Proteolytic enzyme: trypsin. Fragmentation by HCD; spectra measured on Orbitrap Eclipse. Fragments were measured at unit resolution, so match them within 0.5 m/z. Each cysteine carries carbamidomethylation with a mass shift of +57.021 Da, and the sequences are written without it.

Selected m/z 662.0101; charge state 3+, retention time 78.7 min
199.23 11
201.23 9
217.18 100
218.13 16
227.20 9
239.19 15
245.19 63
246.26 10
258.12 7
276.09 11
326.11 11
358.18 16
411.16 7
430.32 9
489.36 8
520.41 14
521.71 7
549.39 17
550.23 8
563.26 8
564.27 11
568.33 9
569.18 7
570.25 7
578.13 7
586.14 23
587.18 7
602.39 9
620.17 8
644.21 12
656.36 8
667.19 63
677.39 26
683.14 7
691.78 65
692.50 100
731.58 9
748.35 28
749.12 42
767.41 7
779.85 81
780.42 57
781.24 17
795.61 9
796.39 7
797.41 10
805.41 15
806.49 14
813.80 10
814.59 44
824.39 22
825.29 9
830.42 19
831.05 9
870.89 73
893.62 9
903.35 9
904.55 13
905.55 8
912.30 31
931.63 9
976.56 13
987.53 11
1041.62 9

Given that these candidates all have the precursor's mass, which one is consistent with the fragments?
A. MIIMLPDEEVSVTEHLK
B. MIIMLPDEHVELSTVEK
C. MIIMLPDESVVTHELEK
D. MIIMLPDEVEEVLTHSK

Pick B, MIIMLPDEHVELSTVEK. Count the b and y ions that match: 14 for A, 16 for B, 13 for C and 12 for D.

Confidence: very high
Explained peaks: a2+ 217.18 | b2-H2O+ 227.20 | b2+ 245.19 | y2-H2O+ 258.12 | y2+ 276.09 | b3+ 358.18 | b4+ 489.36 | y9++ 521.71 | y5+ 563.26 | y10++ 586.14 | b5+ 602.39 | p-H2O+++ 656.36 | y12++ 691.78 | y13++ 748.35 | y7+ or b14++ 805.41 | y14++ 813.80 | y15++ 870.89 | y8+ 904.55 | y8+ isotope 905.55 | y9+ 1041.62